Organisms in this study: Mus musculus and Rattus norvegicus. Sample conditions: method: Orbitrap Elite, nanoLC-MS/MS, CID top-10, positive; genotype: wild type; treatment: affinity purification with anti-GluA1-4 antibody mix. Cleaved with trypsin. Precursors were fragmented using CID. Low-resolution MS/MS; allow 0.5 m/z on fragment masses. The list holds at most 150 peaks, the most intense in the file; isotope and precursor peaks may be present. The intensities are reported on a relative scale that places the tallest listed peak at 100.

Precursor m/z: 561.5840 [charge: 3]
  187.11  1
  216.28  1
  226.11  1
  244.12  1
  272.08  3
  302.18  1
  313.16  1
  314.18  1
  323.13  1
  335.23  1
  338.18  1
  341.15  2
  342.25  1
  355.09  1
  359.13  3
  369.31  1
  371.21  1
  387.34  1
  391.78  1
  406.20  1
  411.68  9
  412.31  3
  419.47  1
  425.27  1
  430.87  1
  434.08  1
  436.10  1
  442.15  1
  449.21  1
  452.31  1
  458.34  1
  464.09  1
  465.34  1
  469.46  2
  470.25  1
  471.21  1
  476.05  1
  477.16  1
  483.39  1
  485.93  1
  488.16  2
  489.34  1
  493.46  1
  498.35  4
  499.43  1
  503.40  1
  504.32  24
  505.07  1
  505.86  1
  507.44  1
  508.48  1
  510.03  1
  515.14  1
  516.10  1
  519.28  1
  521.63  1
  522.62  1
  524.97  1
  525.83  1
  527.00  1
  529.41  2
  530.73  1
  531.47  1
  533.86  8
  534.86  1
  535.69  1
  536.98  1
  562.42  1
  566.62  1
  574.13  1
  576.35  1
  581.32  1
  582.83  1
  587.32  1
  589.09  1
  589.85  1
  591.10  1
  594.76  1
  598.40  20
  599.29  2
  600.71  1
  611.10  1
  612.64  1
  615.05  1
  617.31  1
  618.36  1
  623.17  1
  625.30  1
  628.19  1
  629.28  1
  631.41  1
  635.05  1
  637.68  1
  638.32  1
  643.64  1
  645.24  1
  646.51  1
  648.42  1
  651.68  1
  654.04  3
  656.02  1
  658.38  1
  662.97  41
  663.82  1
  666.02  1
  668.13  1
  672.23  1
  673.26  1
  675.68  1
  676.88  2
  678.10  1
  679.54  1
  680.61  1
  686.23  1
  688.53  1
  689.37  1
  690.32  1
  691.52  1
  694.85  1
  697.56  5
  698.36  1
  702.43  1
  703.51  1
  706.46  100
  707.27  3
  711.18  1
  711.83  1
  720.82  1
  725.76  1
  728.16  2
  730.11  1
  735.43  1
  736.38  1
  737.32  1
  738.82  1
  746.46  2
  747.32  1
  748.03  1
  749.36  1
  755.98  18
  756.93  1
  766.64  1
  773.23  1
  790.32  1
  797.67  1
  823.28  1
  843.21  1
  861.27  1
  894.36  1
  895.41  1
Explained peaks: 706.46 y11(2+); 662.97 y10(2+); 504.32 y12(3+); 598.40 y9(2+); 755.98 y12(2+); 411.68 y6(2+); 533.86 y8(2+); 359.13 b4; 272.08 b3; 469.46 y7(2+); 341.15 b4-18; 488.16 b5; 489.34 b5 isotope
Proposed peptide: GDVSEEEDFRLAC(cam)R
Match confidence: high
Modified residues: carbamidomethylation on C13
Calculated mass: 1681.7366 Da
Precursor error: -3.8 ppm
Cleavages seen: 7 of 13
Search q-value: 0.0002
Neutral mass: 1681.730 Da
Residues whose order the peaks leave open: G1-D2, F9-R14